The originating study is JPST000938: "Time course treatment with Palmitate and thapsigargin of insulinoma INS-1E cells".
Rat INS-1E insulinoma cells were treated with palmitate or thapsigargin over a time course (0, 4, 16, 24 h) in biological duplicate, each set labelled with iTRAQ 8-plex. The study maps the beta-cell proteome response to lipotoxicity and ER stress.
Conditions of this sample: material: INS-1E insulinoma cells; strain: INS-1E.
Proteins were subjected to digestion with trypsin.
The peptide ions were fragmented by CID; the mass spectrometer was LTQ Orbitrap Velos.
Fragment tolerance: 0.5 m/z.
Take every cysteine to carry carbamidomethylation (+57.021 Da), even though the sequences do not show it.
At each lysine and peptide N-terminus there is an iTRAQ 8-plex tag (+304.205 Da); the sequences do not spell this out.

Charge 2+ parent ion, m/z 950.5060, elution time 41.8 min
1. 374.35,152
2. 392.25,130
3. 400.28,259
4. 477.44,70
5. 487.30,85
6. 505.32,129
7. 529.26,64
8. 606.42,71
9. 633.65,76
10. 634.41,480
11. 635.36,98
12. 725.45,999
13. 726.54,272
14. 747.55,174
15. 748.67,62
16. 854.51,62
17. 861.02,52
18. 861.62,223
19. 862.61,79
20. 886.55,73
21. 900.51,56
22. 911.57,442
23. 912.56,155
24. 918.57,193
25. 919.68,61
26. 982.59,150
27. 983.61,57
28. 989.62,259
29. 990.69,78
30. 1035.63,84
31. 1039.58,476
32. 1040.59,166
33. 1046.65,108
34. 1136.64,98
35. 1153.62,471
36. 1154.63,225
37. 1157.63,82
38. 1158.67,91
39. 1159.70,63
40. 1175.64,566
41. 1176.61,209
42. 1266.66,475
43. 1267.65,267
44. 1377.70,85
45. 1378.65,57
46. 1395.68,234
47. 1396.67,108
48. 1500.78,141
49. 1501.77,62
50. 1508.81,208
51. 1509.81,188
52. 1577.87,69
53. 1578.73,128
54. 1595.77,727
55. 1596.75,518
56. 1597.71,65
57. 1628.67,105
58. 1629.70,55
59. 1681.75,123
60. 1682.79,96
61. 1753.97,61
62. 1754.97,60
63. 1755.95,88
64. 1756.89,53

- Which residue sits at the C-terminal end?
  R (arginine).

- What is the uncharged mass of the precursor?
  With 1.00728 as the proton mass, (m/z − 1.00728) × 2 = 1898.997 Da.

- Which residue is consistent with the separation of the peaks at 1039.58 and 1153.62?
  Subtraction gives 114.04, which matches the residue mass of asparagine (N) (114.04).

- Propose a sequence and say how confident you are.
  SLELNGAGEPVEGAPR
P(correct): 0.99

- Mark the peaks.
  725.45: y7, 1175.64: b9, 634.41: b3, 1039.58: y11, 1266.66: y13, 1153.62: y12, 911.57: y9, 726.54: y7 iso1, 1267.65: y13 iso1, 989.62: b7, 400.28: y4, 1395.68: y14, 1154.63: y12 iso1, 861.62: b5, 1176.61: b9 iso1, 1508.81: y15, 918.57: b6, 1509.81: y15 iso1, 747.55: b4, 1040.59: y11 iso1, 912.56: y9 iso1, 982.59: y10, 1500.78: b12, 392.25: b1, 505.32: b2, 1396.67: y14 iso1, 1046.65: b8, 635.36: b3 iso1, 1136.64: y12-NH3, 1158.67: b9-NH3, 1377.70: y14-H2O, 487.30: b2-H2O, 1157.63: b9-H2O, 862.61: b5 iso1, 990.69: b7 iso1, 606.42: a3, 477.44: a2, 529.26: y5, 1159.70: b9-NH3 iso1, 1501.77: b12 iso1, 748.67: b4 iso1, 854.51: y8, 919.68: b6 iso1, 983.61: y10 iso1, 900.51: b6-H2O

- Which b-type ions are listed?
  b1, b2, b3, b4, b5, b6, b7, b8, b9 and b12.

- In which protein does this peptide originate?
  Striatin 4 (Strn4, A0A8I6AK86, Rattus norvegicus), residues 205 to 220 (shared; other genes: 1).

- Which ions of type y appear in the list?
  y4, y5, y7, y8, y9, y10, y11, y12, y13, y14 and y15.

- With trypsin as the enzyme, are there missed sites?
  It has none.